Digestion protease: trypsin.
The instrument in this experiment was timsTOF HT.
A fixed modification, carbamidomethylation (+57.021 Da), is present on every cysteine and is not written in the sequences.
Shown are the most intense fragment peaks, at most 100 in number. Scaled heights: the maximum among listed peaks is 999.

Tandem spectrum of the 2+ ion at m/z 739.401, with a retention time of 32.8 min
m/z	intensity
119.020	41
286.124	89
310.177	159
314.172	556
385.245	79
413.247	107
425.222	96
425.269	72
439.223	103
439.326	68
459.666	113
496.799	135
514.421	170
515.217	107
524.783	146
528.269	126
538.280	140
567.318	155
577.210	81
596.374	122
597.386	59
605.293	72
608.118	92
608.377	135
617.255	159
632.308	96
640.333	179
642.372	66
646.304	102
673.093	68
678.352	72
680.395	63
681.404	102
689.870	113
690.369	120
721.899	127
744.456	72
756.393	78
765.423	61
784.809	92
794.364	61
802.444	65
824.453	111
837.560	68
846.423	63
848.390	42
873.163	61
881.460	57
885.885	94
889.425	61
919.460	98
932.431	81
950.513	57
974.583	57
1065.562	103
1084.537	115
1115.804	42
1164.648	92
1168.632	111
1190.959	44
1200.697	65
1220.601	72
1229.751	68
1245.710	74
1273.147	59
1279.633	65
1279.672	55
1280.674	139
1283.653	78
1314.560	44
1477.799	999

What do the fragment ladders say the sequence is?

The neutral mass of the precursor (m/z 739.401, 2+) is 1476.787 Da.

The y series goes from the C-terminus, and its starting value is water plus a proton (19.018):
y2 310.177: +291.159 = a gap that may be K + Y (this step gives no order)
y3 439.223: +129.046 = E
y4 567.318: +128.095 = K
y5 680.395: +113.077 = L/I
y(n) 1065.562: +385.167 = a stretch that the mass alone does not identify
y(n) 1164.648: +99.086 = V
y(n) 1279.672: +115.024 = D
From the end of the y ladder to the whole peptide (MH+): 198.12 = maybe V + V

Reading the b ions from the N-terminus, with a proton (1.007) as the start:
b(n) 314.172: +313.165 = a stretch that the mass alone does not identify
b(n) 413.247: +99.075 = V
b(n) 528.269: +115.022 = maybe D
b(n) 1168.632: +640.363 = a stretch that the mass alone does not identify
Spacing between the final b ion and MH+ minus water: 291.15 = a gap that may be K + Y (this step gives no order)

Given the precursor mass, the b ion at 528.269 and the y ion at 680.395 break bonds that are 270.14 apart: a gap that may be N + R (this step gives no order)

Partial sequence: [198.12]DV[115.022][270.14]LKE[291.159]. L is written for L/I.

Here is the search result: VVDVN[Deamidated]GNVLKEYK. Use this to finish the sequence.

198.12: VV, 198.137 by calculation
115.022: N[Deamidated], 115.027 by calculation
270.14: GNV, 270.133 by calculation
291.159: YK, 291.158 by calculation
Calculated mass 1476.782 Da; observed 1476.787 Da.

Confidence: 95%
Fragment matches: y2 = 310.177, b3 = 314.172, a4 = 385.245, b4 = 413.247, y3 = 439.223, y9-NH3²⁺ = 524.783, b5 = 528.269, y4 = 567.318, y11²⁺ = 640.333, y5 = 680.395, y12²⁺ = 689.870, y12²⁺ M+1 = 690.369, y9 = 1065.562, y10 = 1164.648, b11 = 1168.632, y11 = 1279.672, precursor = 1477.799